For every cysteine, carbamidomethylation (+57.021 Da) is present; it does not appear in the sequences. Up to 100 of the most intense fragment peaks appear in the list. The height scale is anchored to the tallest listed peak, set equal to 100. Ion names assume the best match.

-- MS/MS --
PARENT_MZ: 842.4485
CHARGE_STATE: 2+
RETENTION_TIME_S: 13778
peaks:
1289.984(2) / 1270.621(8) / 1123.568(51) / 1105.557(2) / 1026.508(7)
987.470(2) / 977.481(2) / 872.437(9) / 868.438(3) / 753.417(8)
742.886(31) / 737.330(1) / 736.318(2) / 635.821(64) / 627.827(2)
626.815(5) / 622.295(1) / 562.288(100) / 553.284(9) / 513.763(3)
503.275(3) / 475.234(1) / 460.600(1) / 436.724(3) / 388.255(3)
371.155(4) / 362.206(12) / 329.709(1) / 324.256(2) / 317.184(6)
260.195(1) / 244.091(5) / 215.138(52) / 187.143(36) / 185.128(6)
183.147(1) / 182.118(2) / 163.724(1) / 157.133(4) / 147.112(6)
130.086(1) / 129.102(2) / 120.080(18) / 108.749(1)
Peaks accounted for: 120.080: imm. F, 129.102: y1-H2O, 130.086: y1-NH3, 147.112: y1, 187.143: internal-TL-CO, 215.138: internal-TL, 244.091: internal-DQ, 260.195: y2, 362.206: internal-TLF, 371.155: internal-PGTD, 388.255: y3, 503.275: y4, 513.763: y9(2+), 553.284: y10-H2O(2+), 562.288: y10(2+), 626.815: y11-H2O(2+), 635.821: y11(2+), 742.886: y13(2+), 753.417: y6, 868.438: y7, 1026.508: y9, 1105.557: y10-H2O, 1123.568: y10, 1270.621: y11
Best hit: [Carbamyl]-RTLFPGTDHIDQLK [0.90]
Mods: carbamylation on the N-terminus; Error: +5.0 ppm; Explained intensity: 89%; Bonds covered: 10 of 13; Protein match: Mitogen-activated protein kinase 14 (MAPK14, Q16539); Residues: 220-233; Taxon: Homo sapiens; Precursor neutral mass: 1682.882 Da; Stretches of unproven order: T2-L3, G6-T7, H9-I10

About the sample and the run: The sample was taken from Homo sapiens. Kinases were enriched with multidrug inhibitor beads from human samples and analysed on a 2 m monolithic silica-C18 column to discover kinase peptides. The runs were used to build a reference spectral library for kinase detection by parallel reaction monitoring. Sample details: extract: multidrug inhibitor bead kinase enrichment; method: 2 m monolithic silica-C18 column, Q Exactive. These are HCD spectra.